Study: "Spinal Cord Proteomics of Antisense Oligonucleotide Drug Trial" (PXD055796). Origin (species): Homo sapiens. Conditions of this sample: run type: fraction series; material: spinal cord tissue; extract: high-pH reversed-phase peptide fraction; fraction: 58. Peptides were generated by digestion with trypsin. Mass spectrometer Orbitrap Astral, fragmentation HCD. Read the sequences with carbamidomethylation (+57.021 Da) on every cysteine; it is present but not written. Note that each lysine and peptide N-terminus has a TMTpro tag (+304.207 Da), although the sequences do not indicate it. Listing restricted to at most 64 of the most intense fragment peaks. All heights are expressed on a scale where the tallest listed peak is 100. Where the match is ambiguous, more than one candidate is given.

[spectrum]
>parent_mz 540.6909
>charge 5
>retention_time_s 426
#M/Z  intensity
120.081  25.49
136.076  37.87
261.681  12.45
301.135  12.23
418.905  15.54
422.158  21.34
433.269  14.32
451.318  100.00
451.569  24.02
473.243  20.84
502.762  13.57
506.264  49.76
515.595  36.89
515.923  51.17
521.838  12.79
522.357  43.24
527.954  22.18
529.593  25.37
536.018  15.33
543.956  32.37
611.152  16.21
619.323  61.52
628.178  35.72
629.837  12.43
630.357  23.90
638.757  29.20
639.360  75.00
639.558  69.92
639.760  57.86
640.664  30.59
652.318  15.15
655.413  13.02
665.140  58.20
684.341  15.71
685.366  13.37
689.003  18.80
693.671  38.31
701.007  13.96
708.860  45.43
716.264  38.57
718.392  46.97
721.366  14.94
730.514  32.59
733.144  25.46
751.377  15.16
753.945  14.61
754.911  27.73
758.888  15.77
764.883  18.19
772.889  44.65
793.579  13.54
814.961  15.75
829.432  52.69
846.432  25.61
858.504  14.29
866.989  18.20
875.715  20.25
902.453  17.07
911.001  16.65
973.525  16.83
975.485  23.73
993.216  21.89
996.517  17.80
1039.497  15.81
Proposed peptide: NAEFDRHEIQIYEEVAK
Chance of being right: 99%
Modifications: only the fixed ones; Molecular formula: C108[13C]14H189N27[15N]4O37; Explained intensity: 29%; Cleavages seen: 8 of 16; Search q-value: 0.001; Source protein: Protein PALS2 (PALS2, Q9NZW5); Protein's organism: Homo sapiens; Precursor neutral mass: 2698.418 Da; Residues whose order the peaks leave open: N1-E8, Y12-E13
Fragment annotation: 120.081 -> imm. F, 136.076 -> imm. Y, 261.681 -> y2++, 451.318 -> y1, 515.595 -> b10+++, 522.357 -> y2, 652.318 -> b8++, 693.671 -> b14+++, 708.860 -> b9++, 754.911 -> y10-NH3++, 772.889 -> b10++, 829.432 -> b11++, 902.453 -> b12-NH3++, 975.485 -> b13++